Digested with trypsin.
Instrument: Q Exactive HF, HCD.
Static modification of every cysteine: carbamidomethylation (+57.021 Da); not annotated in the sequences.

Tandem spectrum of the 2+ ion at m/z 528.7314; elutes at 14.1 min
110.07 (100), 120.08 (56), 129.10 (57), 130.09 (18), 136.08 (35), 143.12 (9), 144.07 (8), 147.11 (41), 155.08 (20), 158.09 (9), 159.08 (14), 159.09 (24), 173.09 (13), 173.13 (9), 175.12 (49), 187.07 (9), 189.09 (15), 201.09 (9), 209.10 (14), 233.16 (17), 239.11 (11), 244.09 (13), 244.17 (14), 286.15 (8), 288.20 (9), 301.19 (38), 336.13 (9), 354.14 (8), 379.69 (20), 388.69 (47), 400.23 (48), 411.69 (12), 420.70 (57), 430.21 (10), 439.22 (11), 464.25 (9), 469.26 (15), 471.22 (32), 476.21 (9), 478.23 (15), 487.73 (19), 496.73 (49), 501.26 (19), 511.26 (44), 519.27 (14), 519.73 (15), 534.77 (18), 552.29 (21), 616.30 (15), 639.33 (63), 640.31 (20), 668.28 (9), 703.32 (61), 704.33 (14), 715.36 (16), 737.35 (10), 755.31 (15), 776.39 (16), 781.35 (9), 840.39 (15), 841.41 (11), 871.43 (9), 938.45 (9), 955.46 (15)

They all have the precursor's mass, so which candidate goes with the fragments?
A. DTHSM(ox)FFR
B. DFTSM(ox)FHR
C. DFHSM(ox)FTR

A
b and y ion matches: 8 for A, 2 for B and 2 for C.

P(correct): 99%
Marked peaks:
imm(H) 110.07
y5-CH4SO 639.33
y5 703.32
y6 2+ 420.70
imm(F) 120.08
y1 175.12
prec-CH4SO 2+ 496.73
y6-CH4SO 2+ 388.69
y7 2+ 471.22
y4-CH4SO 552.29
y6-CH4SO 776.39
y4 616.30
prec-H2O 2+ 519.73
y3 469.26
y6 840.39
a2 189.09
y6-H2O 2+ 411.69
y7-CH4SO 2+ 439.22
b3-H2O 336.13
y1-NH3 158.09
b3 354.14